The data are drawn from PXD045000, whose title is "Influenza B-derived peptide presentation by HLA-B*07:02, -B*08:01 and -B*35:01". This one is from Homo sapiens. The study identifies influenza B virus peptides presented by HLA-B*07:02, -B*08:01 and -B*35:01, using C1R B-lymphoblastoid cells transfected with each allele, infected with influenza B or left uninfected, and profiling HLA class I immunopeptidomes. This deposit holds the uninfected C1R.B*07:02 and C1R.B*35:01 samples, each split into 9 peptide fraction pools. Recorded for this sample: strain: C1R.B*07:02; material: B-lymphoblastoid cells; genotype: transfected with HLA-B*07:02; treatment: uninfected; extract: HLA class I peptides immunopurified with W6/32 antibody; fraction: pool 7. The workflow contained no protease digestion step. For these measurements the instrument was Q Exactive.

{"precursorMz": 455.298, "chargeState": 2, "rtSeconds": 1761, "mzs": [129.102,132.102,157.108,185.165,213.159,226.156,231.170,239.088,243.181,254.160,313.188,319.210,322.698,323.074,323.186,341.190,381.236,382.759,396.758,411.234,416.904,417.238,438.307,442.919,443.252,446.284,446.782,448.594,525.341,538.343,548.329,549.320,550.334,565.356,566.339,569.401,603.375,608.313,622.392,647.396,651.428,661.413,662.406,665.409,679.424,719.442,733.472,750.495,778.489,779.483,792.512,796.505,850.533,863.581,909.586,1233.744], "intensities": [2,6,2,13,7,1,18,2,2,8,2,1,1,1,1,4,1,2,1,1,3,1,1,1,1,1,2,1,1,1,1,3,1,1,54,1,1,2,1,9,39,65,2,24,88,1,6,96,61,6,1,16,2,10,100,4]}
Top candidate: RPSPKLVL (confidence 0.99)
Modified residues: none; Formula: C42H76N12O10; Explained intensity: 81%; Protein: Probable E3 ubiquitin-protein ligase HECTD4 (HECTD4, Q9Y4D8); Protein's organism: Homo sapiens; Residues whose order the peaks leave open: R1-P2, P4-K5
What each peak is:
| m/z | ion |
|---|---|
| 132.102 | y1 |
| 213.159 | y2-18 |
| 226.156 | internal PK |
| 231.170 | y2 |
| 254.160 | b2 |
| 313.188 | internal SPK |
| 323.186 | b3-18 |
| 341.190 | b3 |
| 381.236 | b7-17(2+) |
| 438.307 | internal PKLV |
| 446.782 | parent-17(2+) |
| 538.343 | a5 |
| 548.329 | b5-18 |
| 566.339 | b5 |
| 569.401 | y5 |
| 622.392 | internal PSPKLV |
| 651.428 | a6 |
| 661.413 | b6-18 |
| 679.424 | b6 |
| 750.495 | a7 |
| 778.489 | b7 |
| 909.586 | parent |